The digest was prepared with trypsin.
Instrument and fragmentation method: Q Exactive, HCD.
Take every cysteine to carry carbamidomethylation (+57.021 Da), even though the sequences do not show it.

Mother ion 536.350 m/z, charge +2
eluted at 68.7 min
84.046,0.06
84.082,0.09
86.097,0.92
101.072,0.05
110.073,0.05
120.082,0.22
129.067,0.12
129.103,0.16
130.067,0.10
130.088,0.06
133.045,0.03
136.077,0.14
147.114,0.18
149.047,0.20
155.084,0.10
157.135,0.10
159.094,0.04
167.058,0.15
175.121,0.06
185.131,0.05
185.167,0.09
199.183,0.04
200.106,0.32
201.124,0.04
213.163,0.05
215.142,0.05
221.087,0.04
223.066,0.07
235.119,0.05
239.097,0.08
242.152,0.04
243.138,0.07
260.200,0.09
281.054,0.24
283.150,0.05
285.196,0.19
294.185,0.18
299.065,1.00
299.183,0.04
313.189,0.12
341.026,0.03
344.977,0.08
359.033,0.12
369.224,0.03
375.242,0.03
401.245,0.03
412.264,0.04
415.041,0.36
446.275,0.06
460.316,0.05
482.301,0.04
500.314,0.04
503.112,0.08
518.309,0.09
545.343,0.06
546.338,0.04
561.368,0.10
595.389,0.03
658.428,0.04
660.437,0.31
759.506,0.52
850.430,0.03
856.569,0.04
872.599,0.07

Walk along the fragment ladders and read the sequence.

Converting the precursor at m/z 536.350 (2+) to neutral mass gives 1070.685 Da.

For the y series, read from the C-terminus and start from water plus a proton (19.018):
y1 147.114: +128.096 = K
y2 260.200: +113.086 = L/I
y4 460.316: +200.116 = a mass that would fit L/I + S, or T + V
y5 561.368: +101.052 = T
y6 660.437: +99.069 = V
y7 759.506: +99.069 = V
y8 872.599: +113.093 = L/I
Last y ion to whole peptide (MH+): 199.09 = a mass that would fit A + Q

b ions read from the N-terminal end; the starting point is a proton (1.007):
b? 129.067: +128.060 = a mass that would fit Q, or A + G
b? 200.106: +71.039 = A
b? 313.189: +113.083 = L/I
b? 412.264: +99.075 = V

These singly charged ions give only part of the sequence: <128.060>ALVVT<200.116>LK. I and L are not distinguished.

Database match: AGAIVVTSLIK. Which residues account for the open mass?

The gap of 128.060 is AG, calculated 128.059.
The gap of 200.116 is SL, calculated 200.116.
The whole peptide comes to 1070.670 Da, against 1070.685 measured.

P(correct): 0.99
Fragment matches: 86.097 (imm L/I), 759.506 (y7), 200.106 (b3), 660.437 (y6), 285.196 (a4), 147.114 (y1), 129.103 (y1-18), 313.189 (b4), 129.067 (b2), 561.368 (y5), 84.082 (imm K-17), 260.200 (y2), 872.599 (y8), 130.088 (y1-17), 460.316 (y4), 101.072 (a2), 412.264 (b5), 242.152 (int(GAI)), 401.245 (int(VTSL))